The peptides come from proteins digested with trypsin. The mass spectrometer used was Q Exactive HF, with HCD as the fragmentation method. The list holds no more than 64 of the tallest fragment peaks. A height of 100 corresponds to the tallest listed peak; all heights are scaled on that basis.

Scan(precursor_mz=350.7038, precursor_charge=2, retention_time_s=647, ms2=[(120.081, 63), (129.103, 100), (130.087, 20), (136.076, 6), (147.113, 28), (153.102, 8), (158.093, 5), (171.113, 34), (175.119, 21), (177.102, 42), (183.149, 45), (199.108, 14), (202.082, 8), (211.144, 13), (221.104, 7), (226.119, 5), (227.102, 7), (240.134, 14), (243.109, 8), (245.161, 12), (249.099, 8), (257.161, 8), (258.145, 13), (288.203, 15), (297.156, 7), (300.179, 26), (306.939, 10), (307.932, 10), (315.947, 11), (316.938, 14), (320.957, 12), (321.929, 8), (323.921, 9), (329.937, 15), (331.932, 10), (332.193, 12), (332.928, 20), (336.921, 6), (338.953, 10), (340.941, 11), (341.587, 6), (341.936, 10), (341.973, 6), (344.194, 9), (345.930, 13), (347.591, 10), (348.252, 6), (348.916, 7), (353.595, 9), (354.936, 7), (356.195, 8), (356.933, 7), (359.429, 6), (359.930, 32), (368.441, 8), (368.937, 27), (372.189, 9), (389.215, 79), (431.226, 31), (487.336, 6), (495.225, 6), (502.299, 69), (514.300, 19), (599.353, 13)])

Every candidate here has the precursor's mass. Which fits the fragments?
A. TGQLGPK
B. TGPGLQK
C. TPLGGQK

Option C. How many b and y ions does each candidate match? 3 for A, 3 for B and 7 for C.

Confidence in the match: almost certain, 99%
Annotation:
147.113: y_1
332.193: y_3
389.215: y_4
502.299: y_5
599.353: y_6
300.179: y_6^2
199.108: b_2
129.103: y_1-H2O
130.087: y_1-NH3
257.161: y_2-H2O
258.145: y_2-NH3
372.189: y_4-NH3
171.113: a_2
243.109: int. GGQ
356.195: int. LGGQ